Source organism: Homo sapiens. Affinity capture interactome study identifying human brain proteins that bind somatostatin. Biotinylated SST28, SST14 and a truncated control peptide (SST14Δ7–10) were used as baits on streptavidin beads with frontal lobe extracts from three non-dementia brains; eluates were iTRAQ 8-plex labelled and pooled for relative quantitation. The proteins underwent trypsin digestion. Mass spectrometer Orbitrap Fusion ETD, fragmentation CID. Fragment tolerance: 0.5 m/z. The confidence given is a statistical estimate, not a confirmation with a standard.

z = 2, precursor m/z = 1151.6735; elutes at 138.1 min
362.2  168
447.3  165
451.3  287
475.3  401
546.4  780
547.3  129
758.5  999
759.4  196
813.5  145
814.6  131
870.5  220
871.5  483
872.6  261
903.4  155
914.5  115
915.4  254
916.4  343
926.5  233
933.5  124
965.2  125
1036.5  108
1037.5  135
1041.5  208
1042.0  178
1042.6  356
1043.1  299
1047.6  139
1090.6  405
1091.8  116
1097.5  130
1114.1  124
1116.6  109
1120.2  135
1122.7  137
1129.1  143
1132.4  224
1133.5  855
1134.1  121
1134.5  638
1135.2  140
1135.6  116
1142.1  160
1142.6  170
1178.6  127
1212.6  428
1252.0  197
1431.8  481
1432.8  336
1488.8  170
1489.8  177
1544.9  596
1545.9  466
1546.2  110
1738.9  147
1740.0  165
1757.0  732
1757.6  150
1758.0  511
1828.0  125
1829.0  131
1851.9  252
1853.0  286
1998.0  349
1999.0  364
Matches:
1. [+304.2054]-GLAPDLPEDLYHLIK[+304.2054] - 90%
Chemical formula: C93[13C]14H172N24[15N]2O29 | Matched intensity: 55% | Bond coverage: 11 of 14 | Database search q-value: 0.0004 | Residues whose order the peaks leave open: P4-D5, P7-E8, L10-Y11
Peak annotations: y1 at 451.3 | y4 at 814.6 | y6 at 1090.6 | y9 at 1431.8 | y10 at 1544.9 | y12 at 1757.0 | y13 at 1828.0 | y13²⁺ at 914.5 | b1 at 362.2 | b2 at 475.3 | b3 at 546.4 | b5 at 758.5 | b6 at 871.5 | b8 at 1097.5 | b9 at 1212.6 | b11 at 1488.8 | b12²⁺ at 813.5 | b13 at 1738.9 | b14 at 1851.9 | b14²⁺ at 926.5 | a2 at 447.3 | p-H2O²⁺ at 1142.6 | b5+i at 759.4 | b6+i at 872.6 | y6+i at 1091.8 | y9+i at 1432.8 | b11+i at 1489.8 | y10+i at 1545.9 | y13+i at 1829.0 | b14+i at 1853.0